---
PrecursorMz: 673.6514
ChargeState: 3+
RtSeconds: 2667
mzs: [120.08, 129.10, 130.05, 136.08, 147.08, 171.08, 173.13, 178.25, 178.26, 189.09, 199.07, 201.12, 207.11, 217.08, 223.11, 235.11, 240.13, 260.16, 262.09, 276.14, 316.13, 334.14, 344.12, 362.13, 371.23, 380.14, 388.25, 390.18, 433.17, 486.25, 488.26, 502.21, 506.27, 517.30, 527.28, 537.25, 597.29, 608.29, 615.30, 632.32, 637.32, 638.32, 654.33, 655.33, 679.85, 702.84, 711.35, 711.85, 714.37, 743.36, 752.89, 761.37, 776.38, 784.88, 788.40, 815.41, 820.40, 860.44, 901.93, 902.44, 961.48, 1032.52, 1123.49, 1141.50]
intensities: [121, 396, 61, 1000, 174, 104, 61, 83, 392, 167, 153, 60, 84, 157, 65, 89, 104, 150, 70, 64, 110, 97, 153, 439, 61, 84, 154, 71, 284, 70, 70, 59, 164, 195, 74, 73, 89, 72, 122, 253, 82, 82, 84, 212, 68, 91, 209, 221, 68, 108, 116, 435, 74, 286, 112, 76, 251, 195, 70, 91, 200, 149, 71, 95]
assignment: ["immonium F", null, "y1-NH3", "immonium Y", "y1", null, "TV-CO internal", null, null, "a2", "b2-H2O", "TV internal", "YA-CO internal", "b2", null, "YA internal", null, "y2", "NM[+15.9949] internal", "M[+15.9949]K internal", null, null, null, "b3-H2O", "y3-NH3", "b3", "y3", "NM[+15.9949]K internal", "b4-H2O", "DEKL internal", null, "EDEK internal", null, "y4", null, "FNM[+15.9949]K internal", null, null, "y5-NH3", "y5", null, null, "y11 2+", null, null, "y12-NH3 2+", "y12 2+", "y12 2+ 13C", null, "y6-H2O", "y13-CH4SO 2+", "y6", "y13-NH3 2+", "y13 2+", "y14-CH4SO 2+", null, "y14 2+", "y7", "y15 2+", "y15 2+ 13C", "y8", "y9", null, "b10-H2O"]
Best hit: ESYAFNM[+15.9949]KATVEDEKLQ
Conf.: very high, 99%
Modified residues: oxidation on M7
Explained intensity: 73%
Taxon: Homo sapiens
Measured neutral mass: 2017.932 Da
Order not shown by the fragments: E1-S2, M7-K8

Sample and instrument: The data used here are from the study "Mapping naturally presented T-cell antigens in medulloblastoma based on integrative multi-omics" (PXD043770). The sample was prepared from Homo sapiens. Conditions of this sample: material: brain tumor tissue; clinical group: medulloblastoma; extract: HLA class II immunoprecipitation (Tü39 and L243). Keep in mind that nobody digested this sample with a protease before measuring it. The peptide ions were fragmented by HCD; the mass spectrometer was Orbitrap Fusion Lumos.